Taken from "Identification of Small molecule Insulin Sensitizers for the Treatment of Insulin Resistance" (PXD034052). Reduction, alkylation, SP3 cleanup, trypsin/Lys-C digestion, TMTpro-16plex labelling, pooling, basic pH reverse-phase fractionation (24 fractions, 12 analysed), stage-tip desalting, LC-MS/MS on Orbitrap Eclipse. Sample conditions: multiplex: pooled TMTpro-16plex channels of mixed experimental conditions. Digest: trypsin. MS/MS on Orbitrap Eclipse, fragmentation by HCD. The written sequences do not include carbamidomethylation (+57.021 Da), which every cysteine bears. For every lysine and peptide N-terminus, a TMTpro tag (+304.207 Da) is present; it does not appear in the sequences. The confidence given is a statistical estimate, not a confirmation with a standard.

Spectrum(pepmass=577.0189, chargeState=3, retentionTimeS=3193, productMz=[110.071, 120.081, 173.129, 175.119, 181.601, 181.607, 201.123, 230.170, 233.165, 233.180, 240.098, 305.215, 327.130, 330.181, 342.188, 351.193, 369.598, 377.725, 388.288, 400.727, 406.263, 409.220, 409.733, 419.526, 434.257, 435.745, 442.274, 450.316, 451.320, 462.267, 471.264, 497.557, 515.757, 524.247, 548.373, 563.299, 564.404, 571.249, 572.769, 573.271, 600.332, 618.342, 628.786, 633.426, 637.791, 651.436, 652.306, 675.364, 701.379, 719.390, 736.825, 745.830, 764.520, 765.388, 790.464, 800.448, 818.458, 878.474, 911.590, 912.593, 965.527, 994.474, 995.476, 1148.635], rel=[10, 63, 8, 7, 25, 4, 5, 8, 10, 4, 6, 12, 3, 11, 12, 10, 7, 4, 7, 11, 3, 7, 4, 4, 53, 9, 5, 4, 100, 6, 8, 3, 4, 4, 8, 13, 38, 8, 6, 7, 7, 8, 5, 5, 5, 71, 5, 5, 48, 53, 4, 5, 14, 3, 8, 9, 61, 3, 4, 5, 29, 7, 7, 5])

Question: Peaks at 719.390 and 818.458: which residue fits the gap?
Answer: Gap: 99.068 | Match: valine (V) | Residue mass: 99.068

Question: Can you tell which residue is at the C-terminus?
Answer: It is lysine (K).

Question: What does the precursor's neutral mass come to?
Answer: 1728.035 Da, i.e. (m/z − 1.00728) × 3.

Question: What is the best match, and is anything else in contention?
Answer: EPSTVFISLK
Confidence: near certain

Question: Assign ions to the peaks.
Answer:
120.081	immonium F
173.129	TV-CO internal
201.123	TV internal
305.215	whole tag
406.263	a1
434.257	b1
451.320	y1
564.404	y2
600.332	b3-H2O
618.342	b3
633.426	y3-H2O
651.436	y3
701.379	b4-H2O
719.390	b4
764.520	y4
790.464	a5
800.448	b5-H2O
818.458	b5
911.590	y5
912.593	y5 isotope
965.527	b6

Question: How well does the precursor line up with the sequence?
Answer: The calculated m/z is 577.0179, so the error is +1.7 ppm.